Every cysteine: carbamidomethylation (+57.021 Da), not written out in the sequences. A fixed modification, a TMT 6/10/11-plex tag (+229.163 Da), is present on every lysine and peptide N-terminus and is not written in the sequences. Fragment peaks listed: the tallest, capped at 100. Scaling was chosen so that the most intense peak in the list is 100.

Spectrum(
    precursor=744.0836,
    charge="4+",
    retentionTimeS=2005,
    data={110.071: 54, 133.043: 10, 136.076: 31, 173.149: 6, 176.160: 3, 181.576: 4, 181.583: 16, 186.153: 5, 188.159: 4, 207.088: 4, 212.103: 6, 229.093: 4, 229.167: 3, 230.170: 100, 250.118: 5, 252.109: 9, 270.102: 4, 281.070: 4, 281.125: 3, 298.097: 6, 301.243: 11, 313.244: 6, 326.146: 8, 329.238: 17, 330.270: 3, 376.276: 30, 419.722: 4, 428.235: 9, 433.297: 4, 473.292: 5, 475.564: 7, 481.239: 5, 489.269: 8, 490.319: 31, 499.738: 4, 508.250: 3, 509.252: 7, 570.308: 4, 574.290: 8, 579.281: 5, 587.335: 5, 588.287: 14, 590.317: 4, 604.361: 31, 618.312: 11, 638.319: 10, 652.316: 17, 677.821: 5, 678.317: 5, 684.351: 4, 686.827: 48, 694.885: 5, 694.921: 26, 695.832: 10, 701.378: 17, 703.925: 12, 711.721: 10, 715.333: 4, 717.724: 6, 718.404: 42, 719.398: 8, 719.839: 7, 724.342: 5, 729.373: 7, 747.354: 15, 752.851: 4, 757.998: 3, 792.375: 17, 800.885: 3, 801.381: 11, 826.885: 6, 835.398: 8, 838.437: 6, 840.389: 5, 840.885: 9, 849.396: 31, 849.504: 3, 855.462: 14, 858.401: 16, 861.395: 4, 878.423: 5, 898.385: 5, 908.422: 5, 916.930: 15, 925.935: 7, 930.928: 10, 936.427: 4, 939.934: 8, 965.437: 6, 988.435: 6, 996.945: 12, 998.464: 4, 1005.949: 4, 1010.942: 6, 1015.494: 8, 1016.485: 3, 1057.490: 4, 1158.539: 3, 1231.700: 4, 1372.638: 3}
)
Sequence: VCEENRGTQS[Phospho]PNNYCHNNNK
Estimated confidence: 0.99
Other candidates: -
Molecular formula: C111[13C]8H188N37[15N]2O44PS2
Theoretical neutral mass: 2972.3060 Da
Explained intensity: 65%
From protein: Translation initiation factor eIF2B subunit beta (PF3D7_1250600, Q8I4S8)
Location: 361-380
Organism: Plasmodium falciparum
Residues whose order the peaks leave open: G7-T8, S10-N13
Ions assigned: immonium H (110.071), immonium C(cam) (133.043), immonium Y (136.076), internal PN (212.103), internal NN (229.093), intact tag (230.170), internal HN (252.109), internal CH-CO (270.102), internal CH (298.097), a1 (301.243), internal PNN (326.146), b1 (329.238), y1 (376.276), y5-NH3 2+ (419.722), y5 2+ (428.235), y2-NH3 (473.292), b2 (489.269), y2 (490.319), y6-NH3 2+ (499.738), y6 2+ (508.250), b6 2+ (509.252), b8-H2O 2+ (579.281), y3-NH3 (587.335), b8 2+ (588.287), a3 (590.317), y3 (604.361), b3 (618.312), b9 2+ (652.316), b10-H3PO4 2+ (686.827), y4-NH3 (701.378), y4 (718.404), b4 (747.354), b12-H3PO4 2+ (792.375), y5-NH3 (838.437), b13-H3PO4 2+ (849.396), y5 (855.462), b5 (861.395), b13 2+ (898.385), b14-H3PO4 2+ (930.928), y6-NH3 (998.464), b15-H3PO4 2+ (1010.942), y6 (1015.494), b7-NH3 (1057.490), b8-NH3 (1158.539), b10-H3PO4 (1372.638)

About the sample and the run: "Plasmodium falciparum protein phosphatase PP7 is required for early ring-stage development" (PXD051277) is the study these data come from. Organism: Plasmodium falciparum 3D7. Saponin-lysed schizont pellets, urea lysis, LysC/trypsin digestion, TMT10plex labelling and pooling, SMOAC (TiO2 then Fe-NTA) phosphopeptide enrichment, basic reversed-phase fractionation; Orbitrap Eclipse with HCD MS2 or SPS-MS3 acquisition. Recorded for this sample: strain: 3D7 DiCre PP7-HA:loxP; material: schizonts (saponin-lysed parasite pellet); medium: RPMI 1640 with Albumax II in human erythrocytes; extract: SMOAC phosphopeptide enrichment, basic reversed-phase fractionation; tmt channels: vehicle (DMSO) vs rapamycin-induced PP7 disruption, 5 each; fraction: fraction 4. The proteins underwent trypsin digestion. Acquired on Orbitrap Eclipse with HCD.